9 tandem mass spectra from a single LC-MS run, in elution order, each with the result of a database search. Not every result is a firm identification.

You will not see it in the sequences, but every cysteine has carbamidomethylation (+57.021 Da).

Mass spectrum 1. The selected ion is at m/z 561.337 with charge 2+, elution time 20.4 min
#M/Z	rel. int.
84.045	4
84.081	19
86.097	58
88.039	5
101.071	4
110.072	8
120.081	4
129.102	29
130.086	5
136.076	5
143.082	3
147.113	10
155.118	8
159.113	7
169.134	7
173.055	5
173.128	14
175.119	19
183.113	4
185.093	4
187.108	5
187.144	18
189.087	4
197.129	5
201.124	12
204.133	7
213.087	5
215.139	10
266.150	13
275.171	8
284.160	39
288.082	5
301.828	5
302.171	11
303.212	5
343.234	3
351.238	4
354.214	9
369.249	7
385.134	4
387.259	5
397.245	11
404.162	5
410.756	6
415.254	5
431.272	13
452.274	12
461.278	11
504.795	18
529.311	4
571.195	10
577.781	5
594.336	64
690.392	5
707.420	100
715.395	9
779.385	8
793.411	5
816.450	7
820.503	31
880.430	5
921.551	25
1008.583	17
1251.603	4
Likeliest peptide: LSTILYQKR (very strong, 99%)
Elemental formula: C51H88N14O14
Fragment matches:
707.420 y5
594.336 y4
86.097 imm(L/I)
284.160 b3-H2O
820.503 y6
921.551 y7
175.119 y1
84.081 imm(K-NH3)
187.144 internal TI-CO
504.795 y8^2+
1008.583 y8
173.128 a2
431.272 y3
201.124 b2
452.274 y7-H2O^2+
397.245 b4-H2O
302.171 b3
461.278 y7^2+
215.139 internal TI
354.214 y5^2+
410.756 y6^2+
136.076 imm(Y)
197.129 internal TI-H2O
303.212 y2
415.254 b4
387.259 a4
690.392 y5-NH3
84.045 imm(Q-NH3)
101.071 imm(Q)
189.087 internal ST
183.113 b2-H2O

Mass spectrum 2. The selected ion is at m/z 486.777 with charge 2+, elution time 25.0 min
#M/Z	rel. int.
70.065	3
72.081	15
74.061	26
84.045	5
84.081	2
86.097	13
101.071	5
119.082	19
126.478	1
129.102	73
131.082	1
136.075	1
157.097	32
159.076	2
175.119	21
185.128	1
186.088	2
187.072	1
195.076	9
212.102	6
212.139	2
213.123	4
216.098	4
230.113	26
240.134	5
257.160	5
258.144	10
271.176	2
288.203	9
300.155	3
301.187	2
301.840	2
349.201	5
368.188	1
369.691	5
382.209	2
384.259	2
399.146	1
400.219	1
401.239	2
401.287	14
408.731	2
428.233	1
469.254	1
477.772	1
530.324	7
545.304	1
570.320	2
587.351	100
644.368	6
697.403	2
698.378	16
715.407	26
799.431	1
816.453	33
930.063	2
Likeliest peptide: GVTQGELLR (very strong, 99%)
Elemental formula: C41H73N13O14
Fragment matches:
587.351 y5
129.102 a2
816.453 y7
157.097 b2
230.113 internal TQ
715.407 y6
74.061 imm(T)
175.119 y1
698.378 y6-NH3
72.081 imm(V)
401.287 y3
86.097 imm(L/I)
258.144 b3
288.203 y2
530.324 y4
212.102 internal TQ-H2O
84.045 imm(E-H2O)
240.134 b3-H2O
101.071 imm(Q)
349.201 y6-H2O^2+
300.155 internal GEL
384.259 y3-NH3
697.403 y6-H2O
408.731 y7^2+
271.176 y2-NH3
186.088 internal QG
159.076 internal GE-CO
570.320 y5-NH3
799.431 y7-NH3
368.188 b4-H2O
400.219 y7-NH3^2+
187.072 internal GE
477.772 p-H2O^2+

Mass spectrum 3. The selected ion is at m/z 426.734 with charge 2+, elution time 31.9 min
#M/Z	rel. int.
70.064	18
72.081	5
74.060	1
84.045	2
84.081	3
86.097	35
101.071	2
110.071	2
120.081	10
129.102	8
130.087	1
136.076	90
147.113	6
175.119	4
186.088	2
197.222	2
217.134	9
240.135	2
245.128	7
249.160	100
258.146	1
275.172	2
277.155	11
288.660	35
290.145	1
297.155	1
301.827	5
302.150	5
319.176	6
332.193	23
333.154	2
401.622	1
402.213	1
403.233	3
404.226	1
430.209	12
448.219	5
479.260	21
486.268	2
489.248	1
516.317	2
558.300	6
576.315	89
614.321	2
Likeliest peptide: YLPFGQK (very strong, 99%)
Elemental formula: C42H61N9O10
Fragment matches:
249.160 a2
136.076 imm(Y)
576.315 y5
288.660 y5^2+
86.097 imm(L/I)
332.193 y3
479.260 y4
70.064 imm(P)
430.209 internal PFGQ
277.155 b2
120.081 imm(F)
217.134 internal PF-CO
129.102 y1-H2O
245.128 internal PF
147.113 y1
302.150 internal PFG
84.081 imm(K-NH3)
101.071 imm(Q)
333.154 internal FGQ
84.045 imm(Q-NH3)
186.088 internal GQ
275.172 y2
240.135 y4^2+
130.087 y1-NH3
258.146 y2-NH3

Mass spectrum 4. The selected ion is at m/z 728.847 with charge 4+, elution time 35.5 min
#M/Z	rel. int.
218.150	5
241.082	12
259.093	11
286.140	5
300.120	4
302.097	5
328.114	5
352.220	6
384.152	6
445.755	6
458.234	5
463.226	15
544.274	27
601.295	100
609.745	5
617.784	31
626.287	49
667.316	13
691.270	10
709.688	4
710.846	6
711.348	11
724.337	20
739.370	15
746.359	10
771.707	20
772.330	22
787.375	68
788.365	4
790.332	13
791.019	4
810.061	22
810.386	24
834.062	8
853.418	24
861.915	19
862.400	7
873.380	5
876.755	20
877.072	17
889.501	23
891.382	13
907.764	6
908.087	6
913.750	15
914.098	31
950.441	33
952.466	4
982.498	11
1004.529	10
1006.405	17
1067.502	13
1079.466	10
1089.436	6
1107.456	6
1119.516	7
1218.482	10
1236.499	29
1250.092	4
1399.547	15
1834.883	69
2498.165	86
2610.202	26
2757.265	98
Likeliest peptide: GVEEADGEYKLTEAAETDDGERRPFK (strong, 90%)
Elemental formula: C123H190N34O48
Fragment matches:
2498.165 y22
1834.883 y16
2610.202 y23-NH3
889.501 y7
724.337 p-H2O^4+
1004.529 y8
746.359 y13^2+
1119.516 y19-NH3^2+
352.220 y5^2+
710.846 y12^2+
286.140 b3
302.097 internal DGE
952.466 y25^3+
Further peaks fit a co-eluting peptide: TYHSDSVTDTEYWGPNDAK, 3+, precursor 729.31. Ions: y2 218.150, y5 544.274, y6 601.295, b6 691.270, y7 787.375, b7 790.332, b8 891.382, y8 950.441, b10 1107.456, b11 1236.499

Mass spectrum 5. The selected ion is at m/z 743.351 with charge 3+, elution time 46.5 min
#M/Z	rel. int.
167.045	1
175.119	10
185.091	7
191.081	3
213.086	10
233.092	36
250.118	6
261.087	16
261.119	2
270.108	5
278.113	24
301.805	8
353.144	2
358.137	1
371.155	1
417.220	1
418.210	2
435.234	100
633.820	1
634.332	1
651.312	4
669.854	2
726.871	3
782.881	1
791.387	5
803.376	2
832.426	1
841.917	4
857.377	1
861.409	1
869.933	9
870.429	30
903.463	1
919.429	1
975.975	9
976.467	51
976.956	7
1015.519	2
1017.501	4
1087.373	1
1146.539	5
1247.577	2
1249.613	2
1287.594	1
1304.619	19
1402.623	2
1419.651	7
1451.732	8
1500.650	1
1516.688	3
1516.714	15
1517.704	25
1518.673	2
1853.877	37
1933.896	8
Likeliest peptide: YNPDGTENASFVLNRDPYR (strong, 90%)
Elemental formula: C97H142N28O33
Fragment matches:
435.234 y3
1853.877 y16
278.113 b2
261.087 b2-NH3
175.119 y1
213.086 internal PD
975.975 y17^2+
869.933 y15^2+
1933.896 y17-NH3
1451.732 y12
185.091 internal PD-CO
250.118 a2
270.108 internal PDG
803.376 y6-NH3
418.210 y3-NH3
861.409 y15-NH3^2+
371.155 internal PDGT
358.137 b3-NH3

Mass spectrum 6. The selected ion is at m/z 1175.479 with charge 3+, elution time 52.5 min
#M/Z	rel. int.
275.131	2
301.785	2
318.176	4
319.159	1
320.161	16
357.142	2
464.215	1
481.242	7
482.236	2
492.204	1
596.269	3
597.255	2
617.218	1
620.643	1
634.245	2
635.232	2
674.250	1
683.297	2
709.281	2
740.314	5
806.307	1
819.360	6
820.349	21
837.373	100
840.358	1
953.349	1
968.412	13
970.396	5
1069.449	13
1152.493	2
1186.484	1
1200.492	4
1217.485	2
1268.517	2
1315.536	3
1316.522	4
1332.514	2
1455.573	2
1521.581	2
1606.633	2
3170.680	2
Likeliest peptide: GYVMSDWNAQHTTNGAANSGM[+15.9949]DMTMPGSDYNGK (strong, 85%)
Elemental formula: C144H214N42O54S4
Fragment matches:
837.373 y8
820.349 y8-NH3
320.161 b3
1069.449 y10
968.412 y9
481.242 y4
819.360 y8-H2O
740.314 y7
318.176 y3
1200.492 y11
596.269 y5
1315.536 y12
357.142 internal PGSD
683.297 y6
1152.493 b10
1606.633 y15
634.245 internal PGSDYN
464.215 y4-NH3

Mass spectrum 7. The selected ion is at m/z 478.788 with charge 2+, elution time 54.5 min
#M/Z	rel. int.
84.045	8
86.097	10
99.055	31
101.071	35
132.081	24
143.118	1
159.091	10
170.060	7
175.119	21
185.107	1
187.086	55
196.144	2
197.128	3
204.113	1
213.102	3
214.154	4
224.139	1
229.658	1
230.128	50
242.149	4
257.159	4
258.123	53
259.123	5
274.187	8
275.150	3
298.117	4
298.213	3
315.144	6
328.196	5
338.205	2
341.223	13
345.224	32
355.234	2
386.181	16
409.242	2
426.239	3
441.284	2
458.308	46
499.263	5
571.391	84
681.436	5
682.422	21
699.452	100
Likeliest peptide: AWQLIAVR (very strong, 99%)
Elemental formula: C45H73N13O10
Fragment matches:
699.452 y6
571.391 y5
258.123 b2
230.128 a2
458.308 y4
101.071 imm(Q)
345.224 y3
682.422 y6-NH3
175.119 y1
386.181 b3
159.091 imm(W)
86.097 imm(L/I)
274.187 y2
84.045 imm(Q-NH3)
315.144 internal WQ
328.196 y3-NH3
499.263 b4
257.159 y2-NH3
242.149 internal QL
214.154 internal QL-CO
298.213 internal LIA
355.234 internal QLI
441.284 y4-NH3
229.658 y4^2+

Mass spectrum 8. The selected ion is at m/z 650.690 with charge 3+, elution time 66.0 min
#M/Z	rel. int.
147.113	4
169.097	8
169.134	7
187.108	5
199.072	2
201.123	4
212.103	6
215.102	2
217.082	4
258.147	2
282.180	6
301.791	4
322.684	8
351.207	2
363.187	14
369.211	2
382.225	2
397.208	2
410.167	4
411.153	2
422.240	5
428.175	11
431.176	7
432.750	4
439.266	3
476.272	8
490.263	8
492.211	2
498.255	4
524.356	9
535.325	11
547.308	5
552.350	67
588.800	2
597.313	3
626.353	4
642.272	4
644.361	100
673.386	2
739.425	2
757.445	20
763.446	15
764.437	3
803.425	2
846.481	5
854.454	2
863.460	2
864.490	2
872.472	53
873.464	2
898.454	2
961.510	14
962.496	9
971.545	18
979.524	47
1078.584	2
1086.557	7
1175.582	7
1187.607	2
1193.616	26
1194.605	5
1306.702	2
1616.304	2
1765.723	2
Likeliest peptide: [+42.0106]-SSLKFVTSSLDVIAANAGK (weak, 60%)
Fragment matches:
644.361 y7
979.524 b9
971.545 y10
961.510 b9-H2O
962.496 b9-NH3
490.263 b9^2+
322.684 y7^2+
187.108 y2-NH3
217.082 b2
147.113 y1
1306.702 b12
199.072 b2-H2O
258.147 y3-NH3

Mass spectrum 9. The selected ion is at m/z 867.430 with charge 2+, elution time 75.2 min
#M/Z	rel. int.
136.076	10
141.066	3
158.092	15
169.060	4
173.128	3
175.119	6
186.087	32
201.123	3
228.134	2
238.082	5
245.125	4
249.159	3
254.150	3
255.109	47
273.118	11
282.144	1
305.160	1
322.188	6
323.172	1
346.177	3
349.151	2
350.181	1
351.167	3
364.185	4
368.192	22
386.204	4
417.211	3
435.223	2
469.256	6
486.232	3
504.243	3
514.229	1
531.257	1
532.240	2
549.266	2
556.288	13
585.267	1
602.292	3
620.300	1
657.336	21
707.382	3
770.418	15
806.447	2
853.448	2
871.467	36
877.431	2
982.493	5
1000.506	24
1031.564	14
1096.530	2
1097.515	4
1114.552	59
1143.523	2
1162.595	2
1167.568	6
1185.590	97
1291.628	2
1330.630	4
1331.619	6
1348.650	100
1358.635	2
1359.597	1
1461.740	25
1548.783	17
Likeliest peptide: NASLYANETLTSFFR (very strong, 99%)
Elemental formula: C78H116N20O25
Fragment matches:
1348.650 y11
1185.590 y10
1114.552 y9
255.109 b3-H2O
871.467 y7
186.087 b2
1461.740 y12
1000.506 y8
368.192 b4-H2O
657.336 y5
1548.783 y13
770.418 y6
158.092 a2
556.288 y4
273.118 b3
136.076 imm(Y)
175.119 y1
1167.568 y10-H2O
1331.619 y11-NH3
469.256 y3
322.188 y2
982.493 y8-H2O
386.204 b4
364.185 internal SLY
1330.630 y11-H2O
1097.515 y9-NH3
245.125 a3
169.060 b2-NH3
173.128 internal SL-CO
201.123 internal SL
602.292 b6-H2O
346.177 internal SLY-H2O
532.240 b5-NH3
549.266 b5
435.223 internal ASLY
853.448 y7-H2O
349.151 internal YAN
531.257 b5-H2O
305.160 y2-NH3
620.300 b6

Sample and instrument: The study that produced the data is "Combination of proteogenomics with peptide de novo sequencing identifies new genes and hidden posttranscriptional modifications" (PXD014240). Species: Sordaria macrospora. Recorded for this sample: strain: R19027 (wild type); genotype: wild type; genome: PRJNA391581; material: mycelium; time: 7 days; medium: BMM liquid medium; method: trypsin digestion, pH 8. Protease: trypsin.